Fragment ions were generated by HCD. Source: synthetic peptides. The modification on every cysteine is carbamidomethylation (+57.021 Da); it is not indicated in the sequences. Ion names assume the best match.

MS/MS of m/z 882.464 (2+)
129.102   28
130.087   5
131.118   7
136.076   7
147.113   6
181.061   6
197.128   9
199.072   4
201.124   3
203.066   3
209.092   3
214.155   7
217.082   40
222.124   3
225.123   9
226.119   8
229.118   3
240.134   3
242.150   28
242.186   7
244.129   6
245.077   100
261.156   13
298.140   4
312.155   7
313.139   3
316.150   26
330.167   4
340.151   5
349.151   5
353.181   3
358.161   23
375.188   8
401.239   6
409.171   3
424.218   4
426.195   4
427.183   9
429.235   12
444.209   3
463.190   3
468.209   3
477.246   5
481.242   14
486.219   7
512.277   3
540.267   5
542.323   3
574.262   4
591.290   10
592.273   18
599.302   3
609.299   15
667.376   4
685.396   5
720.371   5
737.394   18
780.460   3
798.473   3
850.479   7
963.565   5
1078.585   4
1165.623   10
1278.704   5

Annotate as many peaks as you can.
129.102 (y1-H2O) | 130.087 (y1-NH3) | 136.076 (immonium Y) | 147.113 (y1) | 201.124 (int(LS)) | 203.066 (int(SD)) | 214.155 (int(LQ-CO)) | 217.082 (a2) | 229.118 (int(DL)) | 242.150 (int(LQ)) | 242.186 (int(LK)) | 244.129 (y2-NH3) | 245.077 (b2) | 261.156 (y2) | 298.140 (int(LSD-H2O)) | 316.150 (int(LSD)) | 330.167 (a3) | 340.151 (b3-H2O) | 349.151 (int(QGY)) | 358.161 (b3) | 424.218 (y3) | 429.235 (int(LSDL)) | 444.209 (int(QLSD)) | 463.190 (int(QGYN)) | 468.209 (b4-H2O) | 477.246 (int(KQGY)) | 481.242 (y4) | 486.219 (b4) | 592.273 (y5-NH3) | 599.302 (b5) | 609.299 (y5) | 720.371 (y6-NH3) | 737.394 (y6) | 850.479 (y7) | 963.565 (y8) | 1078.585 (y9) | 1165.623 (y10) | 1278.704 (y11)

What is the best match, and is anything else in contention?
{"DELQLSDLLKQGYNK": "confident, 99%"}